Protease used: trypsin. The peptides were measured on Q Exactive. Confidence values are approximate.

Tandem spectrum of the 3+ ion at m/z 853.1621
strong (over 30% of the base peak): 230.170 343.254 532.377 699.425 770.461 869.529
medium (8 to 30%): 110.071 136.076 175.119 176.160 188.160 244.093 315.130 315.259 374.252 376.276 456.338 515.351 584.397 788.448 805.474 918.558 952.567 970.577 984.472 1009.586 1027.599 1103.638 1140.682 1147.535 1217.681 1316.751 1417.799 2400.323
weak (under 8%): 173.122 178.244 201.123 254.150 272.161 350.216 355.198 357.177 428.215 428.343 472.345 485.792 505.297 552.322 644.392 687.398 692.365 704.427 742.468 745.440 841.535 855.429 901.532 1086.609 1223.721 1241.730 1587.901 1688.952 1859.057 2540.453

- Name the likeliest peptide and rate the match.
  (+229.16)-LIQDAVTGLTVNGQITGDK(+229.16)R
Reliability: almost certain

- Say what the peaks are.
  175.119: y1 | 201.123: int(VT) | 230.170: whole tag | 244.093: int(QD) | 254.150: int(AVT-H2O) | 272.161: int(AVT) | 315.130: int(QDA) | 315.259: a1 | 343.254: b1 | 357.177: int(IQD) | 428.215: int(IQDA) | 428.343: a2 | 456.338: b2 | 515.351: y2-NH3 | 532.377: y2 | 552.322: y8++ | 584.397: b3 | 687.398: y4-NH3 | 699.425: b4 | 704.427: y4 | 742.468: a5 | 770.461: b5 | 788.448: y5-NH3 | 805.474: y5 | 841.535: a6 | 869.529: b6 | 901.532: y6-NH3 | 918.558: y6 | 952.567: b7-H2O | 970.577: b7 | 1009.586: b8-H2O | 1027.599: b8 | 1086.609: y8-NH3 | 1103.638: y8 | 1140.682: b9 | 1217.681: y9 | 1223.721: b10-H2O | 1241.730: b10 | 1316.751: y10 | 1417.799: y11 | 1587.901: y13 | 1688.952: y14 | 1859.057: y16